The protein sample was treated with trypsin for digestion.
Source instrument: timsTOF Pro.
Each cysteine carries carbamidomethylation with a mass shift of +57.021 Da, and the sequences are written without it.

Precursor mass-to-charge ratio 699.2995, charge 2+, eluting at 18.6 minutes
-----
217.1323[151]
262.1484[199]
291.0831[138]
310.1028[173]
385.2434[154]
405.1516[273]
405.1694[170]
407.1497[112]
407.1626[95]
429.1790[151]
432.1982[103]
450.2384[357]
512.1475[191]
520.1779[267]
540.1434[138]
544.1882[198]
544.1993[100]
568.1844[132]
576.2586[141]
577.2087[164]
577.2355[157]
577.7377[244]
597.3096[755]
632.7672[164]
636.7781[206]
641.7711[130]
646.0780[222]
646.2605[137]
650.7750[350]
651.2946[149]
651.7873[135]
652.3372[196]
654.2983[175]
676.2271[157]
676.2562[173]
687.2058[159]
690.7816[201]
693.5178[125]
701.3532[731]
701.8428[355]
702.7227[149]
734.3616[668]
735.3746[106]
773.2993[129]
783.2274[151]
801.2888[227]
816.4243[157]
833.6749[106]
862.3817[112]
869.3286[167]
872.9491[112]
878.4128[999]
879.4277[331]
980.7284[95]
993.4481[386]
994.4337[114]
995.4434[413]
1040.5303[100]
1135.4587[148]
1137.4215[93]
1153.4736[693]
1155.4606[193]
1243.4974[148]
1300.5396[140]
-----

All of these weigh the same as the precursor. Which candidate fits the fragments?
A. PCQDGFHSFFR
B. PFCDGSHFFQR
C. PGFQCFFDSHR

B

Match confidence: high
Assigned peaks: 217.1323 a2 | 405.1516 b3 | 432.1982 internal HFF | 450.2384 y3 | 520.1779 b4 | 577.2087 b5 | 577.2355 y9++ | 597.3096 y4 | 641.7711 y10-H2O++ | 650.7750 y10++ | 690.7816 parent-NH3++ | 734.3616 y5 | 773.2993 a7 | 801.2888 b7 | 878.4128 y7 | 993.4481 y8 | 1135.4587 y9-H2O | 1153.4736 y9 | 1300.5396 y10